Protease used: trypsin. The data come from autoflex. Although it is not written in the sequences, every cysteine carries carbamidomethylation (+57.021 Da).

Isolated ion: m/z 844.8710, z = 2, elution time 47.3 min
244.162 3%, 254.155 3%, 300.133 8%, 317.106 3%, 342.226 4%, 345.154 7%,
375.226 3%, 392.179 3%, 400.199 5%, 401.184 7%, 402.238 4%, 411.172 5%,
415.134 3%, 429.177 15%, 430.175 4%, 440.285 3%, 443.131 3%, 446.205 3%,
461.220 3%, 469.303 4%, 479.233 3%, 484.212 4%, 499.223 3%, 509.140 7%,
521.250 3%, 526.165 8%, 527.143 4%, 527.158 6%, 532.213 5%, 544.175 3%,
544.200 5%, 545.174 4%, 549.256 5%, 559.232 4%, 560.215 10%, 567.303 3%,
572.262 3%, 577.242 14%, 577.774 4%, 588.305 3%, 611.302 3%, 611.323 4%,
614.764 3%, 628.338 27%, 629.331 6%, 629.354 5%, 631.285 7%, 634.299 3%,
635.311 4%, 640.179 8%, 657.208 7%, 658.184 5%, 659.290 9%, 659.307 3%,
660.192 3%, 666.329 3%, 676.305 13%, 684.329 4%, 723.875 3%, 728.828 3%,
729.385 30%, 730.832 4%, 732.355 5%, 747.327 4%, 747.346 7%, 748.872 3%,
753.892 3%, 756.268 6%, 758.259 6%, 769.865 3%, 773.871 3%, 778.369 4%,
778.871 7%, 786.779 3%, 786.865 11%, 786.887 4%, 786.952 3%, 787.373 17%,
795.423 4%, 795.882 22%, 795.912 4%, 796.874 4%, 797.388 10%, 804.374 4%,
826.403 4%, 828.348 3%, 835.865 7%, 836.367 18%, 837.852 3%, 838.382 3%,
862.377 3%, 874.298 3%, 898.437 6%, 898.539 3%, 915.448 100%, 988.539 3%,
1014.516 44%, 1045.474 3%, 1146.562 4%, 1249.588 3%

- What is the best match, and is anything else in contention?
  QS[+79.9663]FTMVADTPENLR
Match probability: 98%

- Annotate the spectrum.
  - b3-98, 345.154
- a3, 415.134
- b3, 443.131
- b4-98, 446.205
- FTMV internal, 479.233
- b4-18, 526.165
- b4, 544.175
- b5-98, 577.242
- y5, 628.338
- b5-18, 657.208
- b5-17, 658.184
- b6-98, 676.305
- y6, 729.385
- b7-98, 747.346
- b6-18, 756.268
- parent-98^2, 795.882
- y7-18, 826.403
- parent-18^2, 835.865
- b8-98, 862.377
- y8, 915.448
- y9, 1014.516

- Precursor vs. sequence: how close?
  Since the calculated m/z is 844.8711, the error works out to -0.1 ppm.